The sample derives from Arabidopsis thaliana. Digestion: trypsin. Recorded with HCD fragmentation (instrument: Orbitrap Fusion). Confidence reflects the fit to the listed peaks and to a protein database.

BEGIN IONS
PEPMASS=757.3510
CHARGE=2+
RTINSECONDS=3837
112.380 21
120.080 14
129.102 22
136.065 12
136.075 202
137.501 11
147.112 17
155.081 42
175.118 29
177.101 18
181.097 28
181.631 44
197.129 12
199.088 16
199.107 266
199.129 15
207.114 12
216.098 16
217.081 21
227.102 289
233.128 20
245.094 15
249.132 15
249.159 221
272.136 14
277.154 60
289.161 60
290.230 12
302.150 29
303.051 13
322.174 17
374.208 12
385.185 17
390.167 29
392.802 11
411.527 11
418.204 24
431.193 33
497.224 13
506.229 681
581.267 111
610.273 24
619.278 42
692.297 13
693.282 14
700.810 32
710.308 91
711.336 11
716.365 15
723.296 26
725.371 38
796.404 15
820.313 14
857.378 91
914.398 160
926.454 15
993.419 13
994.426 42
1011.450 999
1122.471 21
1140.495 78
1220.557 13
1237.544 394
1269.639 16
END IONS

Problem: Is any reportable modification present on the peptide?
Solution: None to report.

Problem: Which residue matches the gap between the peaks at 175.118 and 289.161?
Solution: Delta = 114.043; match: asparagine (N) (residue mass 114.043).

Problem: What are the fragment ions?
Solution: y(8) at 1011.45, y(8)++ at 506.23, y(10) at 1237.54, internal PE at 227.10, internal PE-CO at 199.11, a(2) at 249.16, imm. Y at 136.08, y(7) at 914.40, y(4) at 581.27, y(5) at 710.31, y(6) at 857.38, y(9) at 1140.50, b(2) at 277.15, y(2) at 289.16, y(8)-NH3 at 994.43, y(10)++ at 619.28, internal PG at 155.08, internal EPGF at 431.19, y(11)++ at 700.81, internal PGF at 302.15, internal YPE at 390.17, y(1) at 175.12, internal PGFEYE at 723.30, y(10)-H2O++ at 610.27, y(3) at 418.20, y(5)-NH3 at 693.28, y(2)-NH3 at 272.14, imm. F at 120.08, y(5)-H2O at 692.30, y(8)-H2O++ at 497.22, b(3) at 374.21

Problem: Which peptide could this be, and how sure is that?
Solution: IYPEPGFEYENR
Reliability: 99%

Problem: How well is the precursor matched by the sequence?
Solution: With a calculated m/z of 757.3515, the error comes to -0.7 ppm.

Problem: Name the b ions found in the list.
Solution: b2 and b3.

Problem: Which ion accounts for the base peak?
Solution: Ion y(8) is the peak at m/z 1011.450: the last 8 residues (PGFEYENR), charge 1+.

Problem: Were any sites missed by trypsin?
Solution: Missed cleavages: none.